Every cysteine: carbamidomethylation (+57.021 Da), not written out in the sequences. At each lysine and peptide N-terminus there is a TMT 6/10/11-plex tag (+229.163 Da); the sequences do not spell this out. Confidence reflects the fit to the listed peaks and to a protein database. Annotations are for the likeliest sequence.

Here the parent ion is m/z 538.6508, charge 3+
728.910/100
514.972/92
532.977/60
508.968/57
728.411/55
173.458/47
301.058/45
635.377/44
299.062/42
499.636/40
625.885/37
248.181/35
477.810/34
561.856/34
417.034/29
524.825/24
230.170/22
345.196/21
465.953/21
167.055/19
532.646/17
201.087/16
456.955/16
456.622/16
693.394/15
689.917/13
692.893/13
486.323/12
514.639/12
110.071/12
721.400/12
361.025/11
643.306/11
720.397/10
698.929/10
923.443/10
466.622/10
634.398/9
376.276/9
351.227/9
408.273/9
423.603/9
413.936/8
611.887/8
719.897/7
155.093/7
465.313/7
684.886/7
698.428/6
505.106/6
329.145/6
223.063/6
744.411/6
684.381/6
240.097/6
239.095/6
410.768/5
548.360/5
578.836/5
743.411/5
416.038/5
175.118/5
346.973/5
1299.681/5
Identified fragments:
| m/z | ion |
|---|---|
| 643.306 | y6 |
| 578.836 | y8²⁺ |
| 635.377 | y9²⁺ |
| 345.196 | b1 |
| 408.273 | b3²⁺ |
| 486.323 | b4²⁺ |
| 634.398 | b7²⁺ |
| 698.428 | b8²⁺ |
| 201.087 | y2-H2O |
| 329.145 | y3-H2O |
| 477.810 | b4-NH3²⁺ |
| 561.856 | b6-NH3²⁺ |
| 625.885 | b7-NH3²⁺ |
| 689.917 | b8-NH3²⁺ |
| 532.646 | parent-H2O³⁺ |
| 532.977 | parent-NH3³⁺ |
| 230.170 | cleaved tag |
| 698.929 | b8²⁺ M+1 |
Best match: DLKRPAQQEA
P(correct): 0.99
Mods: only the fixed ones | Theoretical neutral mass: 1612.9302 Da | Mass error: +0.2 ppm | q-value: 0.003 | From protein: Calcium-binding protein 39 (CAB39, Q9Y376) | Residues: 332-341 | Species: Homo sapiens | Order not shown by the fragments: P5-Q7, E9-A10

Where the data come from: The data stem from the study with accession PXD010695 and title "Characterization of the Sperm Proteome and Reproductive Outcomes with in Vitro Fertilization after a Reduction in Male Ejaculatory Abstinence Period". The sample comes from Homo sapiens. Experimental condition: material: sperm from semen; clinical group: normal. The digestion used trypsin. Tandem mass spectra were obtained on Orbitrap Fusion by means of HCD fragmentation.